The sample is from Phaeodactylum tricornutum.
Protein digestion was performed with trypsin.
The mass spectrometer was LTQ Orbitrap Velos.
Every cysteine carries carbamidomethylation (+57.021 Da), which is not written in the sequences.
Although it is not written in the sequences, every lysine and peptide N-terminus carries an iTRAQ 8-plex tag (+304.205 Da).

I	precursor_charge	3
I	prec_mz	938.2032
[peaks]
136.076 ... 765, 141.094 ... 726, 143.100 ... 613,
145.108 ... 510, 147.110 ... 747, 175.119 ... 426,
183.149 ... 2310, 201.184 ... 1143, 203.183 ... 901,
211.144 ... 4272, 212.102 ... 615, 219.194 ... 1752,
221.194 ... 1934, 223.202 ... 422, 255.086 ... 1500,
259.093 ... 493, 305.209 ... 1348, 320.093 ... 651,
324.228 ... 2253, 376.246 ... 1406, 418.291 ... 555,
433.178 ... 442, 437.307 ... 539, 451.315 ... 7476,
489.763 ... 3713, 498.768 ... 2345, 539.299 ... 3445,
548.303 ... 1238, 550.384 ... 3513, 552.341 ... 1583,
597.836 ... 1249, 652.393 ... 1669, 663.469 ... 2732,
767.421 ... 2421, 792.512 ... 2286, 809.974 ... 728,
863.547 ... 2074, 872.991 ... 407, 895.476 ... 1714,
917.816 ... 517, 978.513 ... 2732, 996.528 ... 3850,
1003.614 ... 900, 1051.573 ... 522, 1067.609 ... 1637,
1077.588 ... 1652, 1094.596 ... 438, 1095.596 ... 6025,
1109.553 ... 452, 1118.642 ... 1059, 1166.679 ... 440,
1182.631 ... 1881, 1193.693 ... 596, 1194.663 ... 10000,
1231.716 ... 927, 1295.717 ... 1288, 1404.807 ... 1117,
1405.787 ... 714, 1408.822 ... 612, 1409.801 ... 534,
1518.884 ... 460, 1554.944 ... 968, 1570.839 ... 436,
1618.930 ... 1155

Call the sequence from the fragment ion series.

The 3+ precursor ion, m/z 938.2032, has neutral mass 2811.588 Da.

y series from the C-terminal end, starting value H2O + H+ (19.018):
y1 451.315: +432.297 = K(+304.21)
y2 550.384: +99.069 = V
y3 663.469: +113.085 = L/I
y4 792.512: +129.043 = E
y5 863.547: +71.035 = A
y7 1067.609: +204.062 = a gap, perhaps G + M(+15.99)
y8 1182.631: +115.022 = D
y9 1295.717: +113.086 = L/I
y ion 1618.930: +323.213 = a gap of unknown composition
Intact peptide (MH+) less the final y ion: 1193.67 = a gap of unknown composition

b-ion series, N-terminus onward, starting at 1.007 (a proton):
b1 376.246: +375.239 = A with the terminal +304.21
b3 652.393: +276.147 = a gap, perhaps L/I + Y
b4 767.421: +115.028 = D
b5 895.476: +128.055 = Q
b6 996.528: +101.052 = T
b7 1095.596: +99.068 = V
b8 1194.663: +99.067 = V
b10 1404.807: +210.144 = a gap, perhaps L/I + P

Across the two ladders, b 1404.807 to the complement of y 1295.717: 113.08 = L/I

Combined: A[gap 276.147]DQTVV[gap 210.144]LLD[gap 204.062]AELVK. These steps give only the mass of each gap. Read L as L or I.

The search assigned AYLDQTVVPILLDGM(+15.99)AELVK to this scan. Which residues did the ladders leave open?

276.147: YL, 276.147 by calculation
210.144: PI, 210.137 by calculation
204.062: GM(+15.99), 204.057 by calculation
Peptide mass: 2811.592 Da (calculated).

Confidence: 99%
Peaks accounted for: 451.315 y1, 550.384 y2, 663.469 y3, 792.512 y4, 863.547 y5, 1067.609 y7, 1182.631 y8, 1295.717 y9, 1618.930 y12, 809.974 y12++, 376.246 b1, 652.393 b3, 767.421 b4, 895.476 b5, 996.528 b6, 1095.596 b7, 1194.663 b8, 1404.807 b10, 1231.716 y9-CH4SO, 1554.944 y12-CH4SO, 978.513 b6-H2O, 1077.588 b7-H2O, 183.149 internal-PI-CO, 211.144 internal-PI, 320.093 internal-DGM(+15.99), 324.228 internal-PIL, 552.341 internal-PILLD, 136.076 imm Y, 305.209 whole tag